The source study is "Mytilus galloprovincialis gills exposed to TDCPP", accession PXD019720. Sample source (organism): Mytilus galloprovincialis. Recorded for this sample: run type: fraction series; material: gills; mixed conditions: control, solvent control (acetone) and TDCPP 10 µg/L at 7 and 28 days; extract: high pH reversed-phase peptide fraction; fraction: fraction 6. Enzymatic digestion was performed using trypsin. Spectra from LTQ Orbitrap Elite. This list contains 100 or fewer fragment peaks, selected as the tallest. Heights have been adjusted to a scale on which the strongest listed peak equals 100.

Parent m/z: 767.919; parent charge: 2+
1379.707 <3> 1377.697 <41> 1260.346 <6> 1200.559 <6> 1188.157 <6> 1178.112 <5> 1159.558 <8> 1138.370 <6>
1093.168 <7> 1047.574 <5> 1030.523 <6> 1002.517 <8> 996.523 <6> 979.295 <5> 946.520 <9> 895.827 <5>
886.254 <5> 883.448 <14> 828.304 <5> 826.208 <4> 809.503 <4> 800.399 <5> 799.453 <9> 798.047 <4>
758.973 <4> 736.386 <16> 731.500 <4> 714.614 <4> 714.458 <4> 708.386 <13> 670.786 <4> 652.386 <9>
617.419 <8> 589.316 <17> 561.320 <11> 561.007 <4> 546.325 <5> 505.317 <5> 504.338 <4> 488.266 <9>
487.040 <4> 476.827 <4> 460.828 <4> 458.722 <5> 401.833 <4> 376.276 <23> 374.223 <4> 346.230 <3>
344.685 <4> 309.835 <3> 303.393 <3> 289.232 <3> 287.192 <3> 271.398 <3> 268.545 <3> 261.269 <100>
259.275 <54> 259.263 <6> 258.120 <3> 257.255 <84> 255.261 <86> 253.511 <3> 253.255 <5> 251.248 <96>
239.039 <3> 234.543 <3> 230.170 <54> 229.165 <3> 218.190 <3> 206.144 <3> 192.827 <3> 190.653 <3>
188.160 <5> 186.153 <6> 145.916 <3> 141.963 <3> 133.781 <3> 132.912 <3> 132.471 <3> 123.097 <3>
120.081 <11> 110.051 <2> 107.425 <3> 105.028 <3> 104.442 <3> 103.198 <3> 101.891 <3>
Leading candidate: (tmt)-GSNTFFFEK(tmt), probability 99%
Calculated monoisotopic mass: 1533.8233 Da
Intensity explained: 25%
Bond coverage: 8 of 8
Organism: Mytilus galloprovincialis
Neutral mass: 1533.823 Da
Stretches of unproven order: none
What each peak is: 120.081 imm. F, 230.170 whole tag, 287.192 b1, 346.230 a2, 374.223 b2, 376.276 y1, 488.266 b3, 505.317 y2, 561.320 a4, 589.316 b4, 652.386 y3, 708.386 a5, 736.386 b5, 799.453 y4, 883.448 b6, 946.520 y5, 1002.517 a7, 1030.523 b7, 1047.574 y6, 1159.558 b8